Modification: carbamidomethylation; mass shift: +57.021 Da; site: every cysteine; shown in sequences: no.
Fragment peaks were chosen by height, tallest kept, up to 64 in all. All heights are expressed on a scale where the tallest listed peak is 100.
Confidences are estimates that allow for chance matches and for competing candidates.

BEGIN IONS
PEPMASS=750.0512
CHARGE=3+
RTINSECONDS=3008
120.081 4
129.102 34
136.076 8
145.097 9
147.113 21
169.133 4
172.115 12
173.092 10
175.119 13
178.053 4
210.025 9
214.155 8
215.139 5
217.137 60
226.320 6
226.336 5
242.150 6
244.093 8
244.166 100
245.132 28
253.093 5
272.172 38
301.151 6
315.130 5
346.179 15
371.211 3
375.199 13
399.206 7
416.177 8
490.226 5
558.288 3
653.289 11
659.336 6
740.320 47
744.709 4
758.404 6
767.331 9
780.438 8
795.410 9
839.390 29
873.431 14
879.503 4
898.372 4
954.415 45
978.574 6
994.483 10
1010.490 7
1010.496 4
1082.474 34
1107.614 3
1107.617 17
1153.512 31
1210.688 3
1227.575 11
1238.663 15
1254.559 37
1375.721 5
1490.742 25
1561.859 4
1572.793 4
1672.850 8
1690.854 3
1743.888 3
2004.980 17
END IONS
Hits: {"QLVARPDVVEMHDVTAQDPK": "confident, 99%"}
Elemental formula: C96H158N28O32S
Error: +0.0 ppm
Protein: Splicing factor 3b, subunit 2 (Predicted), isoform CRA_a (Sf3b2, A6HZ38)
Measured neutral mass: 2247.132 Da
What each peak is: 129.102 y1-H2O, 147.113 y1, 214.155 a2, 242.150 b2, 244.166 y2, 301.151 internal TAQ, 315.130 internal AQD, 416.177 internal TAQD, 558.288 y5, 659.336 y6, 758.404 y7, 780.438 b7, 795.410 b14++, 873.431 y8, 879.503 b8, 978.574 b9, 994.483 b18-NH3++, 1010.490 y9, 1107.617 b10, 1238.663 b11, 1375.721 b12, 1490.742 b13, 1572.793 b14-NH3, 1672.850 b15-H2O, 1690.854 b15, 1743.888 b16-H2O, 2004.980 b18

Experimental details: The origin of the sample is Rattus norvegicus. Experimental condition: strain: Brown Norway; material: visual cortex; treatment: orchiectomy. The protein sample was treated with trypsin for digestion. Data were collected on Orbitrap Exploris 480.